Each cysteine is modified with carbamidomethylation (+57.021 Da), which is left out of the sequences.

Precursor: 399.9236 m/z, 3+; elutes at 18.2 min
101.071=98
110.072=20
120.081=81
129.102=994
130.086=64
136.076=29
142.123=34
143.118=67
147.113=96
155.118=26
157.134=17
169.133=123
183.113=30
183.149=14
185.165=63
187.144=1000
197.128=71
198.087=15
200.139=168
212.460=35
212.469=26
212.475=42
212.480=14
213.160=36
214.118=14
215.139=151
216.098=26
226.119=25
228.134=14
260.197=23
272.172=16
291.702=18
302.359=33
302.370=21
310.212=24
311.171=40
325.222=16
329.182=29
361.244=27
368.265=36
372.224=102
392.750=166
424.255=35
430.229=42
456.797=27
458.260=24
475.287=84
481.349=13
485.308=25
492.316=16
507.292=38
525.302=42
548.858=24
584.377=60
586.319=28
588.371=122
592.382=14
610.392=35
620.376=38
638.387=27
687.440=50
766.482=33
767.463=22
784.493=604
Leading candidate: TLAKPVINTIK, firm
PTMs: none; Theoretical neutral mass: 1196.7493 Da; Precursor mass error: -0.2 ppm; Cleavages seen: 10 of 10; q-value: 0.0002; Termini: one end was not made by the enzyme; Order taken from the database: none
Annotated peaks:
- 187.144: a_2+
- 129.102: y_1-H2O+
- 784.493: y_7+
- 200.139: AK internal
- 392.750: y_7++
- 215.139: b_2+
- 588.371: y_5+
- 147.113: y_1+
- 475.287: y_4+
- 197.128: b_2-H2O+
- 130.086: y_1-NH3+
- 185.165: VI-CO internal
- 687.440: y_6+
- 525.302: PVINT internal
- 311.171: INT-H2O internal
- 213.160: VI internal
- 610.392: b_6+
- 424.255: PVIN internal
- 766.482: y_7-H2O+
- 329.182: INT internal
- 638.387: PVINTI internal
- 361.244: y_3+
- 456.797: y_8++
- 216.098: NT internal
- 458.260: y_4-NH3+
- 548.858: y_10++
- 310.212: PVI internal
- 260.197: y_2+
- 767.463: y_7-NH3+
- 325.222: KPV internal
- 492.316: y_9++
- 198.087: NT-H2O internal
- 592.382: b_6-H2O+
- 228.134: IN internal

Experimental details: The sample was obtained from Legionella pneumophila. Digestion enzyme: trypsin. Setup: Q Exactive, HCD.